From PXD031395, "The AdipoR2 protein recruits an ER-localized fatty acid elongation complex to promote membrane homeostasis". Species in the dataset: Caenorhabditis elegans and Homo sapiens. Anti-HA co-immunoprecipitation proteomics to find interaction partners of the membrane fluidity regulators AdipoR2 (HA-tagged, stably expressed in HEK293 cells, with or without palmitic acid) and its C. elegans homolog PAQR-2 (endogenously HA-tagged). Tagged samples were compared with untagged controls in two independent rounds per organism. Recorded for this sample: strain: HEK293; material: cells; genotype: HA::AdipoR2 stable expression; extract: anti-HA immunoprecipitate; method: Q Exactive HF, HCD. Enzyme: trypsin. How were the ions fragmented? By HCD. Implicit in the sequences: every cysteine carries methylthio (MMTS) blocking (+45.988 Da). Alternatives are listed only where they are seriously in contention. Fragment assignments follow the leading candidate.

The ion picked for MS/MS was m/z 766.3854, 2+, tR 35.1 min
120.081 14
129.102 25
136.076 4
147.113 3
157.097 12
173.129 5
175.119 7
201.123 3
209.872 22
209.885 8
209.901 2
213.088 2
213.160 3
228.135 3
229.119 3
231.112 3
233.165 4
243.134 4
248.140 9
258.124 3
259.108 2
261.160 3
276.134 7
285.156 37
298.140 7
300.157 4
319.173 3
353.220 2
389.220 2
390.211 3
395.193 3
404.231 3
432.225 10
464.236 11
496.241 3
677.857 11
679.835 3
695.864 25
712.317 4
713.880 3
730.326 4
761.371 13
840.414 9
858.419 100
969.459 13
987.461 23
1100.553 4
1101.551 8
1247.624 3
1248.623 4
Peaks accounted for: y8 at 858.42, b3 at 285.16, a2 at 129.10, y9 at 987.46, imm. F at 120.08, y9-H2O at 969.46, y7 at 761.37, b2 at 157.10, y4 at 464.24, b4 at 432.23, QF-CO internal at 248.14, y8-H2O at 840.41, QF internal at 276.13, PAE internal at 298.14, LE internal at 243.13, y10 at 1100.55, FL-CO internal at 233.17, y11+i at 1248.62, y11 at 1247.62, PPAET internal at 496.24, FL internal at 261.16, VQ internal at 228.14, EPPA internal at 395.19, y1 at 147.11, y12-NH3^2 at 679.84, a4 at 404.23, QFL internal at 389.22
Matches:
1. GVQFLEPPAETSEK (confidence 99%)
Modified residues: none | Elemental formula: C68H106N16O24 | Theoretical neutral mass: 1530.7566 Da | Backbone bonds with an ion: 8 of 13 | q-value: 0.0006 | From protein: Enhancer of filamentation 1 (NEDD9, Q14511) | Observed mass: 1530.756 Da